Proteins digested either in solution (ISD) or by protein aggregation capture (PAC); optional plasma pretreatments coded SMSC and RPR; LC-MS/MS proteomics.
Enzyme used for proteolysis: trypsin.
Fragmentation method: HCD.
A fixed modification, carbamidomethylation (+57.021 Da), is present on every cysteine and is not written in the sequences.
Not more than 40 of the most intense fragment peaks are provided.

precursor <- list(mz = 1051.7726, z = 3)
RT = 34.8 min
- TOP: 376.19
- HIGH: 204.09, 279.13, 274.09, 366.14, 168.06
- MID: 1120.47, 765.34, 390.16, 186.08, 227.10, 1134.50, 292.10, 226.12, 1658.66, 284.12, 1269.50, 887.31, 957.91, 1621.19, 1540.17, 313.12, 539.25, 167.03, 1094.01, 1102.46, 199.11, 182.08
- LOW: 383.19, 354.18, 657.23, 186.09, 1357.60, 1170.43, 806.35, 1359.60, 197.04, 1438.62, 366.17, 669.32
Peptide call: YCPQGTVADGAPSGTGDCPDPGEVPEYPPY
Confidence: strong
Modifications: only the fixed ones
Calculated monoisotopic mass: 3152.3015 Da
Error: -1.8 ppm
Intensity explained: 46%
Bond coverage: 8 of 29
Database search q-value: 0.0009
Order not fixed by the main ion series: Y1-V7, A8-A11, P12-C18, P19-V24, P25-E26
Explained peaks: y1 = 182.08; int(GAP) = 226.12; y2 = 279.13; int(PGE) = 284.12; y3 = 376.19; int(PGEV) = 383.19; int(PEY) = 390.16; y4 = 539.25; y6 = 765.34; b7 = 806.35; b11-H2O = 1102.46; b11 = 1120.47; y12 = 1359.60